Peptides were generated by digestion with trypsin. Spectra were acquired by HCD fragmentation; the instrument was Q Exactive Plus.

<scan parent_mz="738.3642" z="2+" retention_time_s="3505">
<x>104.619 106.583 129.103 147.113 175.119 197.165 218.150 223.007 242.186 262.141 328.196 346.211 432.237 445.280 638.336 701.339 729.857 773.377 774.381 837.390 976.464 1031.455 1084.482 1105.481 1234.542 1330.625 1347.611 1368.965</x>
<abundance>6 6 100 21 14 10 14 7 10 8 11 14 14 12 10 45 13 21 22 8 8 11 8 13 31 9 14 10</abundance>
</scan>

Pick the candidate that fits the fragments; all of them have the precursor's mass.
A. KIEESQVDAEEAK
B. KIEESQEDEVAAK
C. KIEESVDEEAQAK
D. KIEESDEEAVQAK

(D)
Matched b and y fragment ions: 7 for A, 7 for B, 8 for C and 10 for D.

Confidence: strong, 90%
Assigned peaks:
- 129.103: y1-H2O
- 147.113: y1
- 218.150: y2
- 242.186: b2
- 328.196: y3-H2O
- 346.211: y3
- 445.280: y4
- 729.857: p-NH3(2+)
- 976.464: y9
- 1031.455: b9
- 1105.481: y10
- 1234.542: y11
- 1330.625: y12-NH3
- 1347.611: y12